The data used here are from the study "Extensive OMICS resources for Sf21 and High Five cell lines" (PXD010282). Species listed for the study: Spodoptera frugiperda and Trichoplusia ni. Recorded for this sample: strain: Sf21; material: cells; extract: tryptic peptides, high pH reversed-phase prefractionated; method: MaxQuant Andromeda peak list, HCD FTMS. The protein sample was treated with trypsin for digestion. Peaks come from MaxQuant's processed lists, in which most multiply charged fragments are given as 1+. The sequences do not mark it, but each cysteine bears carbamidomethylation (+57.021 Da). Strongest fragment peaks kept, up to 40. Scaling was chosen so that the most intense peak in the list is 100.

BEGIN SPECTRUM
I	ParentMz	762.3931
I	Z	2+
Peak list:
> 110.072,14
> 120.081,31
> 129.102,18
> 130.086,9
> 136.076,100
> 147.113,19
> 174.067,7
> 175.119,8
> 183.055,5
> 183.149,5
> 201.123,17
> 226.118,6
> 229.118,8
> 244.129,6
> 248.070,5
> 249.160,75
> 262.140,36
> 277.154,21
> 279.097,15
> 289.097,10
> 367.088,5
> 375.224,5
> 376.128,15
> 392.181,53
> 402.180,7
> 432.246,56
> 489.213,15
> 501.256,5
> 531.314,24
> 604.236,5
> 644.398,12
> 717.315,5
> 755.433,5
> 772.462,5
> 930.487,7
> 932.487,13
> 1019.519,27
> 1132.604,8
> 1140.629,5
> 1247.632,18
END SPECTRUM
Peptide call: LYDLSCQLVGIDK
Probability: 99%
Monoisotopic mass: 1522.7701 Da; Matched intensity: 86%; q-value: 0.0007
Peaks accounted for: 129.102 is y1-18, 130.086 is y1-17, 136.076 is immonium Y, 147.113 is y1, 201.123 is internal-LS, 229.118 is internal-DL, 244.129 is y2-18, 248.070 is internal-SC, 249.160 is a2, 262.140 is y2, 277.154 is b2, 279.097 is internal-YD, 289.097 is internal-CQ, 375.224 is y3, 376.128 is internal-SCQ, 392.181 is b3, 402.180 is internal-CQL, 432.246 is y4, 489.213 is internal-LSCQ, 501.256 is y9-18^2, 531.314 is y5, 644.398 is y6, 755.433 is y7-17, 772.462 is y7, 932.487 is y8, 1019.519 is y9, 1132.604 is y10, 1247.632 is y11